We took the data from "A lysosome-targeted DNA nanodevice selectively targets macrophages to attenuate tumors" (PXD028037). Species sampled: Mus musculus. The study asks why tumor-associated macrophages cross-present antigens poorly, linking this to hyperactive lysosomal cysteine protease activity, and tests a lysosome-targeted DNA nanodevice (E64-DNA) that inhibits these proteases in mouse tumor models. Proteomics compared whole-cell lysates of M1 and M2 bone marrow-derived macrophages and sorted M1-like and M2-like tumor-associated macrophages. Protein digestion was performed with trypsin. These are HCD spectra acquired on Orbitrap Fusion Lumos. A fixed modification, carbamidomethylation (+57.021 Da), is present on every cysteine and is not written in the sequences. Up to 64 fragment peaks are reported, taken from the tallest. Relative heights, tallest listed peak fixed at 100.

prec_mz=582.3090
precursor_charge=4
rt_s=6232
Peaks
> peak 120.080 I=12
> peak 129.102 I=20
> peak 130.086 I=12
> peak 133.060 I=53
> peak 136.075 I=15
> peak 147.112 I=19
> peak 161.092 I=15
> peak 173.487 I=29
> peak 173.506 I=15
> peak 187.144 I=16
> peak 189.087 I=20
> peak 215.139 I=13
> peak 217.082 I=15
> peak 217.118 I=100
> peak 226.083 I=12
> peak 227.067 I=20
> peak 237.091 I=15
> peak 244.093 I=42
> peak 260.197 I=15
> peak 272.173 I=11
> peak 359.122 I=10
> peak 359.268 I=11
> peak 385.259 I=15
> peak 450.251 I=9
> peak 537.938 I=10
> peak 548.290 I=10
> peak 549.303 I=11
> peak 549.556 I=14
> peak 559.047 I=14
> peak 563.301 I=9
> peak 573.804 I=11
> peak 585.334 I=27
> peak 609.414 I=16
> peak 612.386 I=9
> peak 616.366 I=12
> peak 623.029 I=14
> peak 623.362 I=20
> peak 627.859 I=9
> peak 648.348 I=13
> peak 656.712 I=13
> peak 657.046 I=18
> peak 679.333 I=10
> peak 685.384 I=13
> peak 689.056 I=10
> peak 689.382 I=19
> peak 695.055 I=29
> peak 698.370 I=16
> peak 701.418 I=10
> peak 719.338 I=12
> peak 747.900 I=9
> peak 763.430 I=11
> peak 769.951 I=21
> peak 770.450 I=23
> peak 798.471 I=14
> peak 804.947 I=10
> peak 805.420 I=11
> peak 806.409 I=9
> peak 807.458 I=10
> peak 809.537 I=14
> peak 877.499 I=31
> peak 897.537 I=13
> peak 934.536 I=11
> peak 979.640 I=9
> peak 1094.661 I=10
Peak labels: y1 = 147.112, y2 = 260.197, y3 = 359.268, y5 = 609.414, y7 = 809.537, y9 = 979.640, y10 = 1094.661, y11²⁺ = 616.366, y13²⁺ = 701.418, y14²⁺ = 769.951, y16²⁺ = 877.499, y16³⁺ = 585.334, y17³⁺ = 623.029, y18³⁺ = 656.712, y19³⁺ = 695.055, b2 = 244.093, b3 = 359.122, y1-H2O = 129.102, y1-NH3 = 130.086, b2-H2O = 226.083, b2-NH3 = 227.067, y17³⁺ iso1 = 623.362, y18³⁺ iso1 = 657.046, y14²⁺ iso1 = 770.450
Putative peptide: DQDTLSQHGIHDGLTVHLVIK
Conf.: 99%
Not ruled out: none in contention
Mods: none; Chemical formula: C101H164N30O33; Precursor error: -0.3 ppm; Species: Mus musculus; Observed mass: 2325.207 Da; Order taken from the database: D1-Q2, S6-Q7, G9-I10, G13-L14, T15-V16, H17-L18